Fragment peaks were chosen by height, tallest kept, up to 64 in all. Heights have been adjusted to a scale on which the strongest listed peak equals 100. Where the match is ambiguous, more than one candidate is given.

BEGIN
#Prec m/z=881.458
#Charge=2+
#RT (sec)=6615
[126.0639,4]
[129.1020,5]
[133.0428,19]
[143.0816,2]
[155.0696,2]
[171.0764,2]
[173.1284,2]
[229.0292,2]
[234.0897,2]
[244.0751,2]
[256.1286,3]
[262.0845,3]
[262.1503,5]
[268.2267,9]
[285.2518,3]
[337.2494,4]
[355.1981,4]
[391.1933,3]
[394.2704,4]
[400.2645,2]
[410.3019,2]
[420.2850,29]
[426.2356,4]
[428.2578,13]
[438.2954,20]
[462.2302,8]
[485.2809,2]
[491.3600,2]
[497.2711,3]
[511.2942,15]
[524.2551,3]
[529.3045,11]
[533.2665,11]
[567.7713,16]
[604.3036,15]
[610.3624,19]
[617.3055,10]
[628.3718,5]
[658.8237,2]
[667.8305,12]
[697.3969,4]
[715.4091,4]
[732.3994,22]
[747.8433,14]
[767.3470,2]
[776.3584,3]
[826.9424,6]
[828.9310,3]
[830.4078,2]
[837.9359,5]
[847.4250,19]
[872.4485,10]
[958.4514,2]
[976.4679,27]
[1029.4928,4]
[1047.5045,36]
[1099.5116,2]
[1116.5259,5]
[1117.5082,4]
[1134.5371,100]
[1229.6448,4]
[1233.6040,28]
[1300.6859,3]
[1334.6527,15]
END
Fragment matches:
mz,ion
262.1503,y2+ +RS
391.1933,y3+ +E
462.2302,y4+ +A
533.2665,y5+ +A
604.3036,y6+ +A
732.3994,y7+ +K
847.4250,y8+ +D
976.4679,y9+ +E
1047.5045,y10+ +A
524.2551,y10++
1134.5371,y11+ +S
567.7713,y11++
1233.6040,y12+ +V
617.3055,y12++
1334.6527,y13+ +T
667.8305,y13++
747.8433,y14++ +C(+57.02)
268.2267,b1+ +(+210.20)-G
428.2578,b2+ +C(+57.02)
529.3045,b3+ +T
628.3718,b4+ +V
715.4091,b5+ +S
1229.6448,b10+
1300.6859,b11+ +A
828.9310,b14++ +AER
958.4514,y9-H2O+
1029.4928,y10-H2O+
1116.5259,y11-H2O+
1117.5082,y11-NH3+
658.8237,y13-H2O++
511.2942,b3-H2O+
610.3624,b4-H2O+
697.3969,b5-H2O+
400.2645,a2+
872.4485,precursor-H2O++
143.0816,internal AA
234.0897,internal C(+57.02)T-CO
244.0751,internal C(+57.02)T-H2O
262.0845,internal C(+57.02)T
133.0428,Imm-C(cam)
Best hit: (+210.20)-GC(+57.02)TVSAEDKAAAERS, 90%
Mods: myristoylation on the N-terminus and carbamidomethylation on C2
Cleavages seen: 14 of 14
Taxon: Homo sapiens

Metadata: The material is from Homo sapiens. Conditions of this sample: material: frontal cortex; clinical group: Alzheimer's disease. Proteins were cut into peptides with Lys-N. The instrument in this experiment was Orbitrap Eclipse; ions were fragmented by HCD.